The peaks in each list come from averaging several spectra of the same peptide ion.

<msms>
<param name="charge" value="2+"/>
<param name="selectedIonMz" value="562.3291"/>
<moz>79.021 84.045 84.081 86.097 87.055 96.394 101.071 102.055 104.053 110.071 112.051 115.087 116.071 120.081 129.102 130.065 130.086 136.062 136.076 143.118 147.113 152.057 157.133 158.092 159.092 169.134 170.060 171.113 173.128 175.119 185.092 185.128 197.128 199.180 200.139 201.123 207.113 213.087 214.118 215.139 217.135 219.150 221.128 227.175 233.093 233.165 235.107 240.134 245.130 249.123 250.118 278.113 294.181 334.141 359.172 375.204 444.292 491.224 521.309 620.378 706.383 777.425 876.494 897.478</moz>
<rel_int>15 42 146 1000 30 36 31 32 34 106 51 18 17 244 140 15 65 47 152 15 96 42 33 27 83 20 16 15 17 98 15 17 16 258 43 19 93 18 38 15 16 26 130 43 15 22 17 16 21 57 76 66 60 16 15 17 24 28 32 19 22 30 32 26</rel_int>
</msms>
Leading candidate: LINYVNIFK
Reliability: 0.99
Formula: C55H86N12O13
Monoisotopic mass: 1122.6437 Da
Cleavages seen: 5 of 8
Order not shown by the fragments: N3-Y4, N6-I7
Peak annotations: imm(K-NH3) (84.081); imm(L/I) (86.097); imm(N) (87.055); imm(F) (120.081); y1-H2O (129.102); y1-NH3 (130.086); imm(Y) (136.076); y1 (147.113); a2 (199.180); internal VN (214.118); b2 (227.175); internal NY-CO (250.118); internal NY (278.113); y2 (294.181); internal NIF (375.204); internal NYVN (491.224); y4 (521.309); y5 (620.378); y7 (897.478)

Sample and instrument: The biological source of the sample is Escherichia coli. Peptides were fragmented with HCD.